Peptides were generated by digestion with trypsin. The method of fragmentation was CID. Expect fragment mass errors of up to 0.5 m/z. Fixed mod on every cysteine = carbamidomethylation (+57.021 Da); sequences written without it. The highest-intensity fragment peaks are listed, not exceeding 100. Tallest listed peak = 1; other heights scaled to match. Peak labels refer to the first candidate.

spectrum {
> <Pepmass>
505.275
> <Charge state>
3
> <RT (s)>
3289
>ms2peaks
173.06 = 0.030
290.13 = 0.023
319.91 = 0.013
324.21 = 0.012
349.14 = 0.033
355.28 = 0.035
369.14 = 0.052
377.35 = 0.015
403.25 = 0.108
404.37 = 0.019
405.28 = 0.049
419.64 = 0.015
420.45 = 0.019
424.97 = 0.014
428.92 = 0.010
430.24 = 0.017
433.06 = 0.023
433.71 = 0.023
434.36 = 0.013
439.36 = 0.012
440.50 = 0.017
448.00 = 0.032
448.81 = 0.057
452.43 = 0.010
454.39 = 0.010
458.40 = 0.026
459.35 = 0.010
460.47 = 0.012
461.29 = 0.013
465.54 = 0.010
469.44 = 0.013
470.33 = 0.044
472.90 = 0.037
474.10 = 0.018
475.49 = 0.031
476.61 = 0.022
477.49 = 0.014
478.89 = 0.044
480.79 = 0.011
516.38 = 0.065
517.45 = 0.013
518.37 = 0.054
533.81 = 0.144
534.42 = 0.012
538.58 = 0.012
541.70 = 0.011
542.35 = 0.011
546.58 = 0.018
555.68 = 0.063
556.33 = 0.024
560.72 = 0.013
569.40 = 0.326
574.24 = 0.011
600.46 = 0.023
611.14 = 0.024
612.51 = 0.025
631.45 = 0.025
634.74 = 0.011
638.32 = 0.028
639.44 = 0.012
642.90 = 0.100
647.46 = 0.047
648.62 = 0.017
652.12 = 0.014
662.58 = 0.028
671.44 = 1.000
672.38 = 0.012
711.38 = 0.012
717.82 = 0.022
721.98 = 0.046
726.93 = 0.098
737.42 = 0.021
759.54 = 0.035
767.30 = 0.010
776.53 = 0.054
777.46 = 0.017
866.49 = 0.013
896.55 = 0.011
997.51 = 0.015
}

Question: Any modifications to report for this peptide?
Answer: Modifications to report: none.

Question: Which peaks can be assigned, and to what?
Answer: b2 = 173.06, y3 = 405.28, y7 2+ = 448.81, y4 = 518.37, y9 2+ = 533.81, y10 2+ = 569.40, b7-H2O = 600.46, y5 = 631.45, y11 2+ = 642.90, y12 2+ = 671.44, y13 2+ = 721.98, b8-H2O = 737.42, y6 = 759.54

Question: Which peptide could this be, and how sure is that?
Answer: ATGFAAVHQLLTER - 99%